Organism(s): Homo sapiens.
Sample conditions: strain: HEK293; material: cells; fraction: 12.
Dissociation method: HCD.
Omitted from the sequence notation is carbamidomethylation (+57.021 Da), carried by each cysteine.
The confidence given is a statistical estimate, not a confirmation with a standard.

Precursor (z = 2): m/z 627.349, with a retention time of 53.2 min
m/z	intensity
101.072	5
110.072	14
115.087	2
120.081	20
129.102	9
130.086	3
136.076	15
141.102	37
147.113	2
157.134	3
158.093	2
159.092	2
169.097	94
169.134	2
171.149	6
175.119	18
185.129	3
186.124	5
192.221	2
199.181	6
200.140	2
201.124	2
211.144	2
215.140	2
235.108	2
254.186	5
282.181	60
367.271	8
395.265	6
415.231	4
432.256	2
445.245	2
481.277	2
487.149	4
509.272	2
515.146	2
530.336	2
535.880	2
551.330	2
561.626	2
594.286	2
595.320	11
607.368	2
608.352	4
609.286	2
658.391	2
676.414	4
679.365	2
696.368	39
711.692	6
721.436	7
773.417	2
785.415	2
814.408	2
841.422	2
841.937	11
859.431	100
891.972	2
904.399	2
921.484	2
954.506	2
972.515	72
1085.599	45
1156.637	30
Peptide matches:
#1 PAILYTYSGLR, high, 99%
Mods: none; Elemental formula: C59H92N14O16; Calculated mass: 1252.6816 Da; Bond coverage: 8 of 10; Organism: Homo sapiens; Neutral mass: 1252.683 Da; Order taken from the database: S8-L10
Marked peaks: 859.431: y7; 169.097: b2; 972.515: y8; 282.181: b3; 1085.599: y9; 696.368: y6; 141.102: a2; 1156.637: y10; 175.119: y1; 136.076: immonium Y; 595.320: y5; 367.271: a4; 395.265: b4; 254.186: a3; 415.231: y4-NH3; 185.129: internal AI; 157.134: internal AI-CO; 158.093: y1-NH3; 954.506: y8-H2O; 841.422: y7-H2O; 432.256: y4